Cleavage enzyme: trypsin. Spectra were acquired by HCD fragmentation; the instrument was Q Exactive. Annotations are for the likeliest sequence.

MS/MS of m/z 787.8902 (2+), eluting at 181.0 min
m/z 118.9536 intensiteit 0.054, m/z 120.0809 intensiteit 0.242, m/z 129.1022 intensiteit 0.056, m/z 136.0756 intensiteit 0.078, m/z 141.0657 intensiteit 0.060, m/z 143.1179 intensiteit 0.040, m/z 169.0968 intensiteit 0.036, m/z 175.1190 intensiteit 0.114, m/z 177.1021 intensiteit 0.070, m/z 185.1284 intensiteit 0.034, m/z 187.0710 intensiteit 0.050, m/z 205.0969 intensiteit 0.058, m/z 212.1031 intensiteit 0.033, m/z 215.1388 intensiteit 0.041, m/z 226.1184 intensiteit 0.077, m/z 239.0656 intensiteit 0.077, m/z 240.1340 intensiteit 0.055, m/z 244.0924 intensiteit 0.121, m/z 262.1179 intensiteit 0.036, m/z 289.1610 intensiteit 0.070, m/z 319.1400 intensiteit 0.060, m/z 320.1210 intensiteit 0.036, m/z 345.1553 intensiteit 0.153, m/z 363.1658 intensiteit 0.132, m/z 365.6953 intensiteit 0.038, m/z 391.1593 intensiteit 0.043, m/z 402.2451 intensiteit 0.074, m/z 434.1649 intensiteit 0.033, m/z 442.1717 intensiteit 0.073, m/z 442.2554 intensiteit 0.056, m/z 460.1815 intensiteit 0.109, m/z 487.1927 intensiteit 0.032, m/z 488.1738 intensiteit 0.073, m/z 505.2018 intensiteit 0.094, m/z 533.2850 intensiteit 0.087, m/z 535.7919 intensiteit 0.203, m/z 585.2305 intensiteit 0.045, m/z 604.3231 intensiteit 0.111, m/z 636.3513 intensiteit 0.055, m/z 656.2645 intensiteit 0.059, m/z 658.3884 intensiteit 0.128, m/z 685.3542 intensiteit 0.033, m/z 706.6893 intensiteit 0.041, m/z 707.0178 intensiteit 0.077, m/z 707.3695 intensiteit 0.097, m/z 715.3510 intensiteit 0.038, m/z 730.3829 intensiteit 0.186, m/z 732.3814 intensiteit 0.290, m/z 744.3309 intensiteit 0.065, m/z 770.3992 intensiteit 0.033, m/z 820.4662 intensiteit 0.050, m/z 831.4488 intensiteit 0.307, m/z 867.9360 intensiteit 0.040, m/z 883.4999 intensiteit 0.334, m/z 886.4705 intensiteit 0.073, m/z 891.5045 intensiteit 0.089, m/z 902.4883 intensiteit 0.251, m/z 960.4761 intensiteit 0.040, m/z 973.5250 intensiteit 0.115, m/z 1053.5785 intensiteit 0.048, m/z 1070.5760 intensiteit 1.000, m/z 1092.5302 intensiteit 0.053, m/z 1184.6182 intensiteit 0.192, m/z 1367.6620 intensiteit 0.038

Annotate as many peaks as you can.
175.12	y1 +R
289.16	y2 +N
402.25	y3 +I
533.29	y4 +M
604.32	y5 +A
732.38	y6 +Q
831.45	y7 +V
902.49	y8 +A
973.53	y9 +A
1070.58	y10 +P
535.79	y10^2
1184.62	y11 +N
187.07	b2 +AD
244.09	b3 +G
391.16	b4 +F
505.20	b5 +N
744.33	b8 +PAA
715.35	y6-NH3
487.19	b5-H2O
488.17	b5-NH3
585.23	b6-NH3
656.26	b7-NH3
363.17	a4
169.10	int(PA)
177.10	int(GF-CO)
205.10	int(GF)
212.10	int(NP)
240.13	int(PAA)
262.12	int(FN)
319.14	int(GFN)
320.12	int(DGF)
434.16	int(DGFN)
120.08	immonium F

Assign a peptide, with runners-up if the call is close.
* ADGFNPAAVQAMINR (firm)

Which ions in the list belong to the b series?
b2, b3, b4, b5 and b8.

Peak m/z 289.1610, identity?
The peak at m/z 289.1610 belongs to y2, i.e. the last 2 residues (NR), charge 1+.

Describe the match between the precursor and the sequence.
The error is -0.8 ppm, given a calculated m/z of 787.8908.

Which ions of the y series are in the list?
y1, y2, y3, y4, y5, y6, y7, y8, y9, y10 and y11.